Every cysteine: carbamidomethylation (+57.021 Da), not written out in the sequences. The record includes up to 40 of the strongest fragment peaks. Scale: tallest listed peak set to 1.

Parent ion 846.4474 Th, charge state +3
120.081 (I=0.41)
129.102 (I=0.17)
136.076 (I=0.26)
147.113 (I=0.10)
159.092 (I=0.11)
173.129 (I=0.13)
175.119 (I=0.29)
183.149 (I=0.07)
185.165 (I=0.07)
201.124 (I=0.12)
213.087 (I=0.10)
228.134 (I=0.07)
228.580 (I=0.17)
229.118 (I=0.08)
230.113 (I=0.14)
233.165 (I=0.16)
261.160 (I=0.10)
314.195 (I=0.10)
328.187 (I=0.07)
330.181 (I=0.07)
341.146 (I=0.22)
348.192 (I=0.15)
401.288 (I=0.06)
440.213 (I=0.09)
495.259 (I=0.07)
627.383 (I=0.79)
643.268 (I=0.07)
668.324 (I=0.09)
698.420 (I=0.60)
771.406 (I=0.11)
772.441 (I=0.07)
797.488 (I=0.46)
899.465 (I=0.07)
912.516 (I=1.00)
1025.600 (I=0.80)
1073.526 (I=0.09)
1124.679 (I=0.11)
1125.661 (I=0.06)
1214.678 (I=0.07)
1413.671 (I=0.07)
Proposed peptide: LFSFLYQSSPDQVIDVAPELLR
Match confidence: 99%
Molecular formula: C118H181N27O35
Theoretical neutral mass: 2536.3213 Da
Precursor mass error: -0.4 ppm
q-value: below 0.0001
Measured neutral mass: 2536.320 Da
Order taken from the database: L1-F2, L5-Y6, P10-Q12, P18-E19
Matched peaks: y8 (912.516), y9 (1025.600), y5 (627.383), y6 (698.420), y7 (797.488), immonium F (120.081), y1 (175.119), immonium Y (136.076), int(PDQ) (341.146), a2 (233.165), b3 (348.192), int(ID-CO) (201.124), b6 (771.406), y5²⁺ (314.195), b2 (261.160), int(PD) (213.087), int(PDQV) (440.213), int(PDQVID) (668.324), b9 (1073.526), int(ID) (229.118), b12 (1413.671), b7 (899.465), b3-H2O (330.181), int(VID) (328.187), int(QV) (228.134), b4 (495.259), y3 (401.288)

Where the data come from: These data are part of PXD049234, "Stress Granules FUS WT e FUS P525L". The sample analysed here came from Homo sapiens. Sample conditions: material: stress granule immunoprecipitate; genotype: FUS P525L; treatment: anti-GFP pull-down (GFP-G3BP1); stress: sodium arsenite 0.5 mM. The protein sample was treated with trypsin for digestion. Instrument = Orbitrap Exploris 480; fragmentation = HCD.